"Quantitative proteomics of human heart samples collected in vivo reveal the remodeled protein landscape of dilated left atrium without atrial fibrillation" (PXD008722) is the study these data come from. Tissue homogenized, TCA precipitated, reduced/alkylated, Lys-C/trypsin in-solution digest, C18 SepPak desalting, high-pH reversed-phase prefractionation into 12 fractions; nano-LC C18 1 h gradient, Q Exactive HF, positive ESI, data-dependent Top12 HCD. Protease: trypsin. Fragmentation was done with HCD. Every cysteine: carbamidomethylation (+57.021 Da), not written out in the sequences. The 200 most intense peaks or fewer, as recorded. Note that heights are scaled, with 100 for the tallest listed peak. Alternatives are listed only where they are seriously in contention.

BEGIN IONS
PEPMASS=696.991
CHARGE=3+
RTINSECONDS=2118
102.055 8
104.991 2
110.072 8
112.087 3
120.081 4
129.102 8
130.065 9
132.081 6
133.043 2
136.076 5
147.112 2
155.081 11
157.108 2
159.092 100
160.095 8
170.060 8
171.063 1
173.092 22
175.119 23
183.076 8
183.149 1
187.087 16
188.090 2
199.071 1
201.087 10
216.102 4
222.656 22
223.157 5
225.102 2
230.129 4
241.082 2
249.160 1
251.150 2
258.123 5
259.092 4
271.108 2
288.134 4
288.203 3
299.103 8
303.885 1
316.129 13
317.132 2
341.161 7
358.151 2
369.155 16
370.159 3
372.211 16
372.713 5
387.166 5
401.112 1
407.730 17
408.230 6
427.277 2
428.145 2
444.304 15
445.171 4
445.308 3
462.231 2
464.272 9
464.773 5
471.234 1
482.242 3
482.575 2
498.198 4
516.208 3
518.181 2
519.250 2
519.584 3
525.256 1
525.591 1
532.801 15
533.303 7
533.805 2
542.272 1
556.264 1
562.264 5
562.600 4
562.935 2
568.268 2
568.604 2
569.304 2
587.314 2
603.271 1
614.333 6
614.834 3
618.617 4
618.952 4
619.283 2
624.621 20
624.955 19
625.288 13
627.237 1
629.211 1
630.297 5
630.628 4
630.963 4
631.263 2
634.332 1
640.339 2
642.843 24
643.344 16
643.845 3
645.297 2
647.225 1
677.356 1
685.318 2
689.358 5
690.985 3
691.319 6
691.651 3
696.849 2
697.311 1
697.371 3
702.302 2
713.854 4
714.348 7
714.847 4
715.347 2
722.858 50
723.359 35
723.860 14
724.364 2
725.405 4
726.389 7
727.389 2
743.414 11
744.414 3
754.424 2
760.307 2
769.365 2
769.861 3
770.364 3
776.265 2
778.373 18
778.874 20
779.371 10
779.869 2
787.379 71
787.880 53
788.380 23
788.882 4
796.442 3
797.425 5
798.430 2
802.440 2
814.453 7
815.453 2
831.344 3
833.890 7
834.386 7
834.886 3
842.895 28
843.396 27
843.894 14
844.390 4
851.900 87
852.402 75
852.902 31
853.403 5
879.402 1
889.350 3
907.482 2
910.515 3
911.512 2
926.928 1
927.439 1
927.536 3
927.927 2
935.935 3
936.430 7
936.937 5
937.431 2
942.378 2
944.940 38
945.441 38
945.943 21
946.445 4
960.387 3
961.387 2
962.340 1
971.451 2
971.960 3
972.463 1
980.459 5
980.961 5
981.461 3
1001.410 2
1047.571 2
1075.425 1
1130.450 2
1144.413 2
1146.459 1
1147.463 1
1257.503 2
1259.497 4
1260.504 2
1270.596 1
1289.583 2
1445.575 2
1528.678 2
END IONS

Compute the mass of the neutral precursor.
2087.951 Da, from (m/z − 1.00728) × 3.

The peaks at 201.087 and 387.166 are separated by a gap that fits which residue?
The gap equals 186.079 and corresponds to tryptophan (W), which has a residue mass of 186.079.

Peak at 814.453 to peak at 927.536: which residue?
Gap: 113.083 | Match: leucine or isoleucine (L/I) | Residue mass: 113.084

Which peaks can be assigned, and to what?
175.119 is y1 +R, 444.304 is y3 +LR, 222.656 is y3(2+), 743.414 is y6 +PSD, 372.211 is y6(2+), 814.453 is y7 +A, 407.730 is y7(2+), 927.536 is y8 +L, 464.272 is y8(2+), 532.801 is y9(2+) +H, 614.333 is y10(2+) +Y, 642.843 is y11(2+) +G, 722.858 is y12(2+) +C, 787.379 is y13(2+) +E, 851.900 is y14(2+) +E, 568.268 is y14(3+), 944.940 is y15(2+) +W, 630.297 is y15(3+), 980.459 is y16(2+) +A, 201.087 is b2 +EA, 387.166 is b3 +W, 516.208 is b4 +E, 157.108 is y1-H2O, 427.277 is y3-NH3, 725.405 is y6-H2O, 726.389 is y6-NH3, 796.442 is y7-H2O, 797.425 is y7-NH3, 910.515 is y8-NH3, 1047.571 is y9-NH3, 634.332 is y11-NH3(2+), 713.854 is y12-H2O(2+), 714.348 is y12-NH3(2+), 778.373 is y13-H2O(2+), 778.874 is y13-NH3(2+), 842.895 is y14-H2O(2+), 935.935 is y15-H2O(2+), 936.430 is y15-NH3(2+), 971.451 is y16-H2O(2+), 183.076 is b2-H2O, 369.155 is b3-H2O, 498.198 is b4-H2O, 627.237 is b5-H2O, 1144.413 is b9-H2O, 1257.503 is b10-H2O, 102.055 is a1, 173.092 is a2, 690.985 is parent-H2O(3+), 691.319 is parent-NH3(3+), 223.157 is HL-CO internal, 230.129 is AW-CO internal, 241.082 is EE-H2O internal, 251.150 is HL internal, 258.123 is AW internal, 259.092 is EE internal, 288.134 is WE-CO internal, 316.129 is WE internal, 358.151 is GYH internal, 445.171 is WEE internal, 471.234 is GYHL internal, 518.181 is CGYH internal, 569.304 is PSDLR internal, 110.072 is imm(H), 112.087 is imm(R-NH3), 133.043 is imm(C(cam)), 136.076 is imm(Y), 159.092 is imm(W), 160.095 is imm(W) iso1, 317.132 is WE internal iso1, 370.159 is b3-H2O iso1, 372.713 is y6(2+) iso1, 408.230 is y7(2+) iso1, 445.308 is y3 iso1, 464.773 is y8(2+) iso1, 533.303 is y9(2+) iso1, 533.805 is y9(2+) iso2, 568.604 is y14(3+) iso1, 614.834 is y10(2+) iso1, 630.628 is y15(3+) iso1, 630.963 is y15(3+) iso2, 643.344 is y11(2+) iso1, 643.845 is y11(2+) iso2, 691.651 is parent-NH3(3+) iso1, 714.847 is y12-NH3(2+) iso1, 715.347 is y12-NH3(2+) iso2, 723.359 is y12(2+) iso1, 723.860 is y12(2+) iso2, 724.364 is y12(2+) iso3, 727.389 is y6-NH3 iso1, 744.414 is y6 iso1, 779.371 is y13-NH3(2+) iso1, 779.869 is y13-NH3(2+) iso2, 787.880 is y13(2+) iso1, 788.380 is y13(2+) iso2, 788.882 is y13(2+) iso3, 798.430 is y7-NH3 iso1, 815.453 is y7 iso1, 843.396 is y14-H2O(2+) iso1, 843.894 is y14-H2O(2+) iso2, 844.390 is y14-H2O(2+) iso3, 852.402 is y14(2+) iso1, 852.902 is y14(2+) iso2, 853.403 is y14(2+) iso3, 911.512 is y8-NH3 iso1, 936.937 is y15-NH3(2+) iso1, 937.431 is y15-NH3(2+) iso2, 945.441 is y15(2+) iso1, 945.943 is y15(2+) iso2, 946.445 is y15(2+) iso3, 971.960 is y16-H2O(2+) iso1, 972.463 is y16-H2O(2+) iso2, 980.961 is y16(2+) iso1, 981.461 is y16(2+) iso2

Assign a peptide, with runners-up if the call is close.
EAWEECGYHLAPSDLRR 0.99